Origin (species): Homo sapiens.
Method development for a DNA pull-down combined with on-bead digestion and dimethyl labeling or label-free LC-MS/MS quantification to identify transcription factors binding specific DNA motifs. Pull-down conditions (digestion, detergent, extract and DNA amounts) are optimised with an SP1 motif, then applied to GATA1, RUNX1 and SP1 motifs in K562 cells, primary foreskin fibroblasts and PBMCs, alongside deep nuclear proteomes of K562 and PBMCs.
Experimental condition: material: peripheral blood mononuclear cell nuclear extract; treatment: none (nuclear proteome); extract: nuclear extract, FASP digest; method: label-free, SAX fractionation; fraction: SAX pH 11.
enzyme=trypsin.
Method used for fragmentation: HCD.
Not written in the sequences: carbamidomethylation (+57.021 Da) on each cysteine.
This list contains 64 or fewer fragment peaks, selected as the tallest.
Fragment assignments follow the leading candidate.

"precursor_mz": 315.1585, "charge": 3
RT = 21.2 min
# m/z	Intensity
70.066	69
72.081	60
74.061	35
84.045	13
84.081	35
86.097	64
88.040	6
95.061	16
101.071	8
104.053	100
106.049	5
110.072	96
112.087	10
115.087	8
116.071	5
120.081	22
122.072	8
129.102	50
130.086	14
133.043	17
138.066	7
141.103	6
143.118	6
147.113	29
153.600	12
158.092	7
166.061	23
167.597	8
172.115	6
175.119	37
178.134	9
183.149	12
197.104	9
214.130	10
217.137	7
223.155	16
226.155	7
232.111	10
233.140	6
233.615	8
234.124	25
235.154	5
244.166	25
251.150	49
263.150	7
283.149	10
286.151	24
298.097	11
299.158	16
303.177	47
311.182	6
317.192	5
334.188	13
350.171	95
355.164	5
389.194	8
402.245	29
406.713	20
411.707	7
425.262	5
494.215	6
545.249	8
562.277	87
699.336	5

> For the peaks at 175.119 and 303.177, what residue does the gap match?
The gap is 128.058, which matches glutamine (Q), residue mass 128.059.

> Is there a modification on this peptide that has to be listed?
Negative.

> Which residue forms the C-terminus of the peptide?
Arginine, symbol R.

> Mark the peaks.
175.119 y1
303.177 y2
402.245 y3
562.277 y4
699.336 y5
350.171 y5^2+
406.713 y6^2+
158.092 y1-17
286.151 y2-17
545.249 y4-17
217.137 a2
223.155 int LH-28
251.150 int LH
298.097 int HC
72.081 immonium V
84.045 immonium Q-17
86.097 immonium L/I
101.071 immonium Q
104.053 immonium M
110.072 immonium H
112.087 immonium R-17
133.043 immonium C(cam)

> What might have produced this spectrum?
MLHCVQR
Estimated confidence: firm
Other candidates: none

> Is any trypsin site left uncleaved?
None present.

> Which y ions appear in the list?
y1, y2, y3, y4, y5 and y6.

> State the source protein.
Inhibitor of growth protein 1 (ING1, Q9UK53), residues 213 to 219.

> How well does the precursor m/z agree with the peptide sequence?
The m/z should be 315.1582 in theory, so the error is +0.9 ppm.